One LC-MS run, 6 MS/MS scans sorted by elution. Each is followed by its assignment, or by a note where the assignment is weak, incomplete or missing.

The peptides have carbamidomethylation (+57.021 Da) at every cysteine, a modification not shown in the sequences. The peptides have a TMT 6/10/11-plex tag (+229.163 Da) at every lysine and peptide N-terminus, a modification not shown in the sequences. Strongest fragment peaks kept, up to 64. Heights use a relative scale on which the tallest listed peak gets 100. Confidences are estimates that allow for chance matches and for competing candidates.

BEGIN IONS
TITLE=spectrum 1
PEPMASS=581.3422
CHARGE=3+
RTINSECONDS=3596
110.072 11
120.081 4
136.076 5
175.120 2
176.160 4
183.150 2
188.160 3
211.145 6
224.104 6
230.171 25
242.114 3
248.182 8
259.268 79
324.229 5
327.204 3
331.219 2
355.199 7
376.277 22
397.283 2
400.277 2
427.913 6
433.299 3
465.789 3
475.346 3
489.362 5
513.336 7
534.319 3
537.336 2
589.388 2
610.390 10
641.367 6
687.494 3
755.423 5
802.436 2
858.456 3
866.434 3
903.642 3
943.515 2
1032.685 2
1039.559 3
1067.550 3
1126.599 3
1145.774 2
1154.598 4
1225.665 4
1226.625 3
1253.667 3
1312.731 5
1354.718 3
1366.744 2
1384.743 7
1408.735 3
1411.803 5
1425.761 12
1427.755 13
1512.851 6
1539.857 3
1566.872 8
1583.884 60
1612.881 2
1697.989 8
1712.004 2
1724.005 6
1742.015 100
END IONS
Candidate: TVTSGQLESVIK with a sodium ion in place of a proton (+21.982 Da) (unlocalised)
P(correct): 40%
Ion assignments:
230.171: whole tag
331.219: b1
376.277: y1
489.362: y2
534.319: y7++
1039.559: a8
1067.550: b8
1126.599: a9
1154.598: b9
1225.665: a10
1253.667: b10
1312.731: y10
1366.744: b11
1411.803: y11
1742.015: precursor

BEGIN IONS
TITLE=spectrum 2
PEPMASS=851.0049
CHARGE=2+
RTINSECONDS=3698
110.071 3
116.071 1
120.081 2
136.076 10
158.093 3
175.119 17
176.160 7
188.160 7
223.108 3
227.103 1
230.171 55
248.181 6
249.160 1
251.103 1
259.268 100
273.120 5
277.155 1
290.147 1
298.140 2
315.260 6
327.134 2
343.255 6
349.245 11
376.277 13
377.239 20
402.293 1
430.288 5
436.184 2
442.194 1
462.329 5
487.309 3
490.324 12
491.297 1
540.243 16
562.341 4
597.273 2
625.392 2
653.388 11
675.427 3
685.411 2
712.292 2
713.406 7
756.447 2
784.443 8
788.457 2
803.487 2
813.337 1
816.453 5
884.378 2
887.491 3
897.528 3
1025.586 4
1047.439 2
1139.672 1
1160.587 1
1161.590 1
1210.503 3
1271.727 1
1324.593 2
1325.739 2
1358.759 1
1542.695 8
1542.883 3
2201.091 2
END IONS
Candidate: LSGPEAIQIADK via the M+1 peak
P(correct): 99%
Modifications: only the fixed ones
Calculated mass: 1698.9922 Da
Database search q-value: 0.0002
Protein: tRNA modification GTPase MnmE (mnmE, P25811)
Species: Bacillus subtilis
Ion assignments:
230.171: whole tag
315.260: a1
343.255: b1
376.277: y1
402.293: a2
430.288: b2
487.309: b3
562.341: y3
675.427: y4
685.411: a5
713.406: b5
756.447: a6
784.443: b6
803.487: y5
897.528: b7
1025.586: b8

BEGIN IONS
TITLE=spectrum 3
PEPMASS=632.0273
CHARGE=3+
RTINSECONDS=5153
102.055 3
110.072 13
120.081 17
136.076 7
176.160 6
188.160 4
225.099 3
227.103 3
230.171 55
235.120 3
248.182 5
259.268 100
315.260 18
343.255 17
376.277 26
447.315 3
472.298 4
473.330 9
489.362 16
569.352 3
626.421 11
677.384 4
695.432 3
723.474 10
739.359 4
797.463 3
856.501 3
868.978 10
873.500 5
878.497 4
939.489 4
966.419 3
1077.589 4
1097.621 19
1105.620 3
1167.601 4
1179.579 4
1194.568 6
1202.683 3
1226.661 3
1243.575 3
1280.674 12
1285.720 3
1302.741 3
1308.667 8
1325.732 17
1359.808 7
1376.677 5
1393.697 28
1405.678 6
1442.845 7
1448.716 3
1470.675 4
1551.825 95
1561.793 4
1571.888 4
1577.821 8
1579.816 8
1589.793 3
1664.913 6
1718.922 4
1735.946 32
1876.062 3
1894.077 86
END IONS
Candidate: IPEVEFVNELPK plus a sodium ion in place of a proton (+21.982 Da), site not determined
P(correct): 90%
Protein: Putative acyl--CoA ligase YdaB (ydaB, P96575)
Species: Bacillus subtilis
Ion assignments:
102.055: immonium E
120.081: immonium F
230.171: whole tag
315.260: a1
343.255: b1
376.277: y1
473.330: y2
569.352: b3
797.463: b5
1097.621: y7
1226.661: y8
1280.674: a9
1308.667: b9
1325.732: y9
1551.825: y11
1894.077: precursor

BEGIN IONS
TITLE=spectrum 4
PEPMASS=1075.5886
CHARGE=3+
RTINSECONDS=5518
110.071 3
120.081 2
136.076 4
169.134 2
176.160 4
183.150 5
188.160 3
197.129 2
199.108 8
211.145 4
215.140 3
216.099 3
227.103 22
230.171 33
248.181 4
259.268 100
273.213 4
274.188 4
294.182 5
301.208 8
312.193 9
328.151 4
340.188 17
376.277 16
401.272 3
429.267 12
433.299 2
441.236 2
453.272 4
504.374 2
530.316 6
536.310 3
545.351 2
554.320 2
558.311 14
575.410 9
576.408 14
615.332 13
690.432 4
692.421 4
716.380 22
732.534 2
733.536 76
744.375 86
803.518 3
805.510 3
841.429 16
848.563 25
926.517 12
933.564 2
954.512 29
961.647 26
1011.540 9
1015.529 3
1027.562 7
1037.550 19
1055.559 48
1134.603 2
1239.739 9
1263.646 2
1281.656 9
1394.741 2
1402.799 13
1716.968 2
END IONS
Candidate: AQEGEPLTPELLTNVYYDLN(deam)KK via the M+1 peak
P(correct): 60%
Not ruled out: AQEGEPLTPELLTN(deam)VYYDLN(deam)KK, probability 20%
Either deamidation, or the instrument picked a heavier isotope.
Ion assignments (best match):
136.076: immonium Y
183.150: PL-CO internal
197.129: LT-H2O internal
199.108: TP internal
211.145: PL internal
215.140: LT internal
216.099: TN internal
227.103: EP internal
230.171: whole tag
273.213: a1
294.182: PLT-H2O internal
301.208: b1
312.193: PLT internal
328.151: TPE internal
340.188: EPL internal
376.277: y1
401.272: a2
429.267: b2
441.236: EPLT internal
453.272: PELL internal
530.316: a3
554.320: PELLT internal
558.311: b3
615.332: b4
716.380: a5
733.536: y2
744.375: b5
841.429: b6
848.563: y3
926.517: a7
954.512: b7
961.647: y4
1027.562: a8
1037.550: b8-H2O
1055.559: b8
1134.603: b9-H2O
1239.739: y6
1263.646: b10-H2O
1281.656: b10
1394.741: b11
1402.799: y7
1716.968: y10

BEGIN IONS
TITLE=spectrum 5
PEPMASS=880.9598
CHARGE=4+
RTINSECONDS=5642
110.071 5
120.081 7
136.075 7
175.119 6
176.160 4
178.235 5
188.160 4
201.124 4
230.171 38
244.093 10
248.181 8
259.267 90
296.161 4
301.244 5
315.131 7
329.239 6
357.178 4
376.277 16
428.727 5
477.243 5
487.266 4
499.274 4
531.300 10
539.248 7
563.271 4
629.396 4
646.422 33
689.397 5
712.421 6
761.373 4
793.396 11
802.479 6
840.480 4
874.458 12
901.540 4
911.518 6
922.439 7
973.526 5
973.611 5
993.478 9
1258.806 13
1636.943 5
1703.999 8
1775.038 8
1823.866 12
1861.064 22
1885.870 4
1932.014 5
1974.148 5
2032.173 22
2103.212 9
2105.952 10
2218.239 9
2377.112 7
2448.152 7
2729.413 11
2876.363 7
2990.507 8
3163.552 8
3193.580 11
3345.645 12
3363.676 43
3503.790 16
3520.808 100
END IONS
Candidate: VSDFDEALEVANNTEYGLTGAVITNNRK plus a sodium ion in place of a proton (+21.982 Da), site not determined
P(correct): 40%
Ion assignments:
120.081: immonium F
136.075: immonium Y
230.171: whole tag
301.244: a1
329.239: b1
376.277: y1
531.300: b3
629.396: y3-NH3
646.422: y3
793.396: b5
922.439: b6
993.478: b7
1885.870: b15
2105.952: b17
2377.112: b20
2448.152: b21
2990.507: y25
3520.808: precursor

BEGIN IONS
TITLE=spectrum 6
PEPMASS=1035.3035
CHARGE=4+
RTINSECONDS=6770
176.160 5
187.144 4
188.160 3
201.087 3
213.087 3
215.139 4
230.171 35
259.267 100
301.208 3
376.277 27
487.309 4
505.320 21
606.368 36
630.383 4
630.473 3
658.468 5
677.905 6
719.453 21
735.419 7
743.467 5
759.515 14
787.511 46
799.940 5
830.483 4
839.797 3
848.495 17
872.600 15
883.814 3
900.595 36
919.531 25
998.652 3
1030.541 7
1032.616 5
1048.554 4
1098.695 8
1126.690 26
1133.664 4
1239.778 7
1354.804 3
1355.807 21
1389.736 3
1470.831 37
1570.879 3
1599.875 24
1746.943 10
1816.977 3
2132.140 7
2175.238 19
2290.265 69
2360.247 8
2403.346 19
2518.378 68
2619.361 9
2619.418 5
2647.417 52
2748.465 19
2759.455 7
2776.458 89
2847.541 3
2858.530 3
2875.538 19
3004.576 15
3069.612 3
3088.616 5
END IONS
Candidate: AKELPELDDEFAKDIDEEVETLAELTEK via the M+2 peak
P(correct): 90%
Modifications: only the fixed ones
Calculated mass: 4135.2123 Da
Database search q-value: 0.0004
Protein: Trigger factor (tig, P80698)
Species: Bacillus subtilis
Ion assignments:
230.171: whole tag
301.208: b1
376.277: y1
487.309: y2-H2O
505.320: y2
606.368: y3
630.473: a2
658.468: b2
677.905: b8++
719.453: y4
735.419: b9++
759.515: a3
787.511: b3
799.940: b10++
830.483: y5-H2O
839.797: b16+++
848.495: y5
872.600: a4
900.595: b4
919.531: y6
1032.616: y7
1098.695: a6
1126.690: b6
1133.664: y8
1239.778: b7
1354.804: b8
1355.807: b8 M+1
1816.977: b12

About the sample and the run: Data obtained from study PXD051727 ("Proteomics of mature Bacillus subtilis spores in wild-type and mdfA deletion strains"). Organism: Bacillus subtilis PY79. Sample conditions: strain: PY79; material: mature spores; extract: high pH reversed-phase peptide fraction; fraction: 4. Digestion protease: trypsin. The mass spectrometer used for acquisition was Orbitrap Fusion.